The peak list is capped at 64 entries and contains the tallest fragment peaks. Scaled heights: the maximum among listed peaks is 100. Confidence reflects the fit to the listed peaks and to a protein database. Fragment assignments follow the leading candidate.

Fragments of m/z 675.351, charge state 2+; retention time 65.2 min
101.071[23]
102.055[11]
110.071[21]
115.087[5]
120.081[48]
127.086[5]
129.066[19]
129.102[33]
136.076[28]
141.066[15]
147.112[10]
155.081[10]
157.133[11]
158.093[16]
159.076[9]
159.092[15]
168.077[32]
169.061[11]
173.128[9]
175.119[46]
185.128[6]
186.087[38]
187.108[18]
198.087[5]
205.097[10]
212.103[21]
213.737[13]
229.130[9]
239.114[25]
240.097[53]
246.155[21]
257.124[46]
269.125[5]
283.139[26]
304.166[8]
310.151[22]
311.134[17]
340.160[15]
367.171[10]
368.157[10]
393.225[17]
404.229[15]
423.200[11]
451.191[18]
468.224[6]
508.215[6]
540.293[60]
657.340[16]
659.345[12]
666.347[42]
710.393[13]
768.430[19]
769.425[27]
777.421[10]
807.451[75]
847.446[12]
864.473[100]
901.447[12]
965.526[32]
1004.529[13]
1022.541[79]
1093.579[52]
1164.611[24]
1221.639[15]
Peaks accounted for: a1 at 101.07; immonium F at 120.08; internal GP-CO at 127.09; internal GA at 129.07; internal GT-H2O at 141.07; internal GP at 155.08; a2 at 158.09; internal GT at 159.08; b2-H2O at 168.08; b2-NH3 at 169.06; y1 at 175.12; b2 at 186.09; internal GPG at 212.10; a3 at 229.13; b3-H2O at 239.11; b3-NH3 at 240.10; y2 at 246.16; b3 at 257.12; b4-H2O at 310.15; b4-NH3 at 311.13; b5-H2O at 367.17; b5-NH3 at 368.16; y3 at 393.23; y7^2 at 404.23; b6-H2O at 468.22; y4 at 540.29; parent-H2O^2 at 666.35; y6 at 710.39; y7 at 807.45; y8-NH3 at 847.45; y8 at 864.47; y9 at 965.53; y10-H2O at 1004.53; y10 at 1022.54; y11 at 1093.58; y12 at 1164.61; y13 at 1221.64
Best match: QGAAGTGPGIFFAR
P(correct): 0.99
Other candidates: none in contention
Elemental formula: C61H92N18O17 | Calculated monoisotopic mass: 1348.6888 Da | Backbone bonds with an ion: 12 of 13 | Measured neutral mass: 1348.687 Da

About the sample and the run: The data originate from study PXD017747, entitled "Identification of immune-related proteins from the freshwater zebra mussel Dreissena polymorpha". The sample was prepared from Dreissena polymorpha. Digestion of the proteins employed trypsin. Recorded on Q Exactive HF.